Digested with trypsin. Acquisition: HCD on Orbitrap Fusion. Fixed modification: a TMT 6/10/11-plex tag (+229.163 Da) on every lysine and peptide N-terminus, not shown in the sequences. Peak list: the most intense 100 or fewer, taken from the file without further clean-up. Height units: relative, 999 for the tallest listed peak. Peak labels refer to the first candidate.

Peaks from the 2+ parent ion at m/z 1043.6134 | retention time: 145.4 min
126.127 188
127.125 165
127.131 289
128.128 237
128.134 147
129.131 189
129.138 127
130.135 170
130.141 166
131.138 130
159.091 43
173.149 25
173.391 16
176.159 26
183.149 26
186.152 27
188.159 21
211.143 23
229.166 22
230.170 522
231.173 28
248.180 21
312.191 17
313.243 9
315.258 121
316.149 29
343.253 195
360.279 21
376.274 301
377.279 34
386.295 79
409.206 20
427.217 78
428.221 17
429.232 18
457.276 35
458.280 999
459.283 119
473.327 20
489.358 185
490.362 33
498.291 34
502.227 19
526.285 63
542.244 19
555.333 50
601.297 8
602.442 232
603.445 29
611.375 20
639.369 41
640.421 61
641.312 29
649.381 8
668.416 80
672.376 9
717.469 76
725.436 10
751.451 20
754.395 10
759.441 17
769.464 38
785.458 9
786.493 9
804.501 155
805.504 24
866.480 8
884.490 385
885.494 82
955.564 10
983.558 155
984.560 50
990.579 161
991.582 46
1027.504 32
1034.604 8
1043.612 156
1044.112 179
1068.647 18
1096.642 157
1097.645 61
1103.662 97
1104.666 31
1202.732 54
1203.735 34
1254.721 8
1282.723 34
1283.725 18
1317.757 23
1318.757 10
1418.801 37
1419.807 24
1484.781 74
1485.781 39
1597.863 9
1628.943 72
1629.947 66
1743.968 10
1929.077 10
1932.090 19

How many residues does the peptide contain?
14 residues in total.

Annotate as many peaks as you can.
376.274 y1, 489.358 y2, 602.442 y3, 717.469 y4, 804.501 y5, 990.579 y6, 1103.662 y7, 1202.732 y8, 1317.757 y9, 1418.801 y10, 1628.943 y12, 1743.968 y13, 343.253 b1, 458.280 b2, 555.333 b3, 668.416 b4, 769.464 b5, 884.490 b6, 983.558 b7, 1096.642 b8, 1282.723 b9, 1484.781 b11, 1597.863 b12, 786.493 y5-H2O, 751.451 b5-H2O, 866.480 b6-H2O, 315.258 a1, 640.421 a4, 955.564 a7, 1068.647 a8, 1254.721 a9, 1034.604 parent-H2O^2+, 1043.612 parent^2+, 183.149 int. PL-CO, 211.143 int. PL, 312.191 int. PLT, 316.149 int. TDV, 427.217 int. DPLT, 429.232 int. LTDV, 502.227 int. LWSD, 526.285 int. PLTDV, 639.369 int. PLTDVL, 159.091 immonium W, 230.170 tag ion, 126.127 reporter ion, 127.125 reporter ion, 127.131 reporter ion, 128.128 reporter ion, 128.134 reporter ion, 129.131 reporter ion, 129.138 reporter ion, 130.135 reporter ion, 130.141 reporter ion, 131.138 reporter ion, 231.173 tag ion iso1, 377.279 y1 iso1, 428.221 int. DPLT iso1, 459.283 b2 iso1, 490.362 y2 iso1, 603.445 y3 iso1, 805.504 y5 iso1, 885.494 b6 iso1, 984.560 b7 iso1, 991.582 y6 iso1, 1044.112 parent^2+ iso1, 1097.645 b8 iso1, 1104.666 y7 iso1, 1203.735 y8 iso1, 1283.725 b9 iso1, 1318.757 y9 iso1, 1419.807 y10 iso1, 1485.781 b11 iso1, 1629.947 y12 iso1

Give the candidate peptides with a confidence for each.
#1 LDPLTDVLWSDILK (confidence 99%)

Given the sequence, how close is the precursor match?
m/z (calc) = 1043.6136; error = -0.2 ppm.

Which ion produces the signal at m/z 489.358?
The signal at m/z 489.358 corresponds to y2, namely the last 2 residues (LK), charge 1+.

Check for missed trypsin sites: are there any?
None.

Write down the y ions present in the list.
y1, y2, y3, y4, y5, y6, y7, y8, y9, y10, y12 and y13.